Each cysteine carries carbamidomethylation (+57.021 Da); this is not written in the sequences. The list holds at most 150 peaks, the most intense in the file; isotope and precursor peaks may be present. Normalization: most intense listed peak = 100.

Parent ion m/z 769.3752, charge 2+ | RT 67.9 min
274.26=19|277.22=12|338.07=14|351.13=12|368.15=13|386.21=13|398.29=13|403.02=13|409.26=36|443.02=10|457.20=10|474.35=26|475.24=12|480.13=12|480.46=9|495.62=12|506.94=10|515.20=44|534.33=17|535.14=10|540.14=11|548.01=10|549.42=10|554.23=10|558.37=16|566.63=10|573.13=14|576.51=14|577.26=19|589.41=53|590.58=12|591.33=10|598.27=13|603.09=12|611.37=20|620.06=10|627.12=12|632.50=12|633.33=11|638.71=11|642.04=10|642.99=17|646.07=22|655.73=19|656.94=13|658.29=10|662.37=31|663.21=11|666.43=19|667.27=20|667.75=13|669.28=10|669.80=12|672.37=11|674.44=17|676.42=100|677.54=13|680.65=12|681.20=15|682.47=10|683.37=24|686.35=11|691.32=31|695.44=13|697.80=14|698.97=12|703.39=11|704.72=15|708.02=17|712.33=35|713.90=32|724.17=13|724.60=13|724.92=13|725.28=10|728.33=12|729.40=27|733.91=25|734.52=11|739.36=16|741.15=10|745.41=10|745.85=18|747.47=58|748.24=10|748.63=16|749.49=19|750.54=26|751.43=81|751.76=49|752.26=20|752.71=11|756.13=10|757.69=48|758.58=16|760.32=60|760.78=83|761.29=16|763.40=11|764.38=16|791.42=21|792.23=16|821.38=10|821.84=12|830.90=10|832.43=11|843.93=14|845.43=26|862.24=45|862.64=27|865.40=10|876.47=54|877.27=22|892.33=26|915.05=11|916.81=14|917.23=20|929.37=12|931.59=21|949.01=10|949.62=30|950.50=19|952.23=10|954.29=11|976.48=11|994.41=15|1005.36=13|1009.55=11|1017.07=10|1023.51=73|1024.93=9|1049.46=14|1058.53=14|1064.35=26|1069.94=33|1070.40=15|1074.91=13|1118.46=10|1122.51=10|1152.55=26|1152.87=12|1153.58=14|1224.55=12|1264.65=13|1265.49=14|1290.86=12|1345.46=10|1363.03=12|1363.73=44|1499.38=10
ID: GVASAEFEASDTVVR
Confidence: 99%
PTMs: none
Molecular formula: C65H104N18O25
Theoretical neutral mass: 1536.7420 Da
Matched intensity: 28%
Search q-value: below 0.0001
Protein's organism: Prymnesium parvum
Labelled peaks:
ion	m/z
y6	676.42
prec-H2O^2+	760.78
y9	1023.51
y7	747.47
y8	876.47
y5	589.41
b6	515.20
b14	1363.73
b7	662.37
y13^2+	691.32
y7-H2O	729.40
y4	474.35
y10	1152.55
y8 isotope	877.27
b8	791.42
y2	274.26
b5	386.21
y6 isotope	677.54
b5-H2O	368.15
b13	1264.65
y5 isotope	590.58
y4 isotope	475.24
b7 isotope	663.21

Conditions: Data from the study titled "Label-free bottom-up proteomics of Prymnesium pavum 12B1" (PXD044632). Sample organism: Prymnesium parvum. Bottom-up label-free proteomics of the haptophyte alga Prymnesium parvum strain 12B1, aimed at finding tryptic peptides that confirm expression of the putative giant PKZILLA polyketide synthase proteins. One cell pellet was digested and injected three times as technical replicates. Experimental condition: strain: 12B1; material: lyophilized cell pellet; extract: tryptic peptides (urea/SDS lysate). Digestion protease: trypsin. Precursors were fragmented using CID; instrument: Orbitrap Fusion. Fragment masses are of low resolution, good to about 0.5 m/z.